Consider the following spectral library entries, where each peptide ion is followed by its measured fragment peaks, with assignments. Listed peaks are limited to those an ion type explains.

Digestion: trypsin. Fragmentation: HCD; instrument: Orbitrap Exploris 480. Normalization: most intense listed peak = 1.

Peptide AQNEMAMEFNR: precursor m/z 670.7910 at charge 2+
BEGIN PEAKS
- mz[120.080]=0.42 <imm(F)>
- mz[175.119]=0.60 <y1>
- mz[183.076]=0.31 <b2-NH3>
- mz[200.103]=0.51 <b2>
- mz[314.146]=0.19 <b3>
- mz[436.231]=0.20 <y3>
- mz[565.273]=0.21 <y4>
- mz[626.268]=0.13 <y10-H2O²⁺>
- mz[696.312]=0.35 <y5>
- mz[767.350]=0.68 <y6>
- mz[898.388]=0.70 <y7>
- mz[1027.434]=0.37 <y8>
- mz[1124.447]=0.14 <y9-NH3>
- mz[1141.471]=1.00 <y9>
END PEAKS
P(correct): 0.99

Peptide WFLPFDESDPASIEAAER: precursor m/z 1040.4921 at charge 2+
BEGIN PEAKS
- mz[120.081]=0.04 <imm(F)>
- mz[159.092]=0.06 <imm(W)>
- mz[175.119]=0.07 <y1>
- mz[183.149]=0.02 <int LP-CO>
- mz[211.144]=0.03 <int LP>
- mz[217.134]=0.16 <int PF-CO>
- mz[245.077]=0.01 <int DE>
- mz[245.129]=0.09 <int PF>
- mz[263.103]=0.01 <int FD>
- mz[304.162]=0.03 <y2>
- mz[306.160]=0.55 <a2>
- mz[334.155]=0.69 <b2>
- mz[358.212]=0.02 <int FLP>
- mz[360.155]=0.15 <int PFD>
- mz[375.199]=0.05 <y3>
- mz[392.145]=0.01 <int FDE>
- mz[446.236]=0.10 <y4>
- mz[447.239]=0.12 <b3>
- mz[472.245]=0.01 <y9²⁺>
- mz[473.240]=0.03 <int LPFD>
- mz[489.198]=0.11 <int PFDE>
- mz[544.291]=0.01 <b4>
- mz[575.279]=0.10 <y5>
- mz[576.229]=0.04 <int PFDES>
- mz[688.363]=0.05 <y6>
- mz[691.257]=0.26 <int PFDESD>
- mz[775.395]=0.09 <y7>
- mz[808.365]=0.04 <y15-H2O²⁺>
- mz[817.371]=0.38 <y15²⁺>
- mz[846.432]=0.04 <y8>
- mz[864.907]=0.01 <y16-H2O²⁺>
- mz[873.913]=0.17 <y16²⁺>
- mz[925.473]=0.01 <y9-H2O>
- mz[926.462]=0.02 <y9-NH3>
- mz[943.484]=1.00 <y9>
- mz[1058.511]=0.16 <y10>
- mz[1145.544]=0.25 <y11>
- mz[1256.576]=0.02 <y12-H2O>
- mz[1274.586]=0.18 <y12>
- mz[1389.613]=0.25 <y13>
- mz[1536.682]=0.13 <y14>
- mz[1615.723]=0.02 <y15-H2O>
- mz[1633.734]=0.78 <y15>
- mz[1746.818]=0.07 <y16>
END PEAKS
P(correct): 0.99